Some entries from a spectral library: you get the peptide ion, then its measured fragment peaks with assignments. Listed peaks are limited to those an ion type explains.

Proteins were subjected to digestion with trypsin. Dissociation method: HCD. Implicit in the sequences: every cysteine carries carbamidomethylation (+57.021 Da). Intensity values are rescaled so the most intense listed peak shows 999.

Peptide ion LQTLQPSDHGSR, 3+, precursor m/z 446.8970
1) 101.07 = 322 [imm Q]
2) 110.07 = 337 [imm H]
3) 175.12 = 477 [y1]
4) 225.12 = 139 [b2-NH3]
5) 242.15 = 270 [b2]
6) 319.17 = 106 [y3]
7) 325.19 = 83 [b3-H2O]
8) 343.20 = 135 [b3]
9) 378.17 = 212 [y7++]
10) 433.20 = 200 [y8-H2O++]
11) 433.69 = 252 [y8-NH3++]
12) 456.23 = 601 [y4]
13) 658.29 = 109 [y6]
14) 755.34 = 999 [y7]
15) 866.38 = 123 [y8-NH3]
16) 883.40 = 100 [y8]
Estimated probability: 99%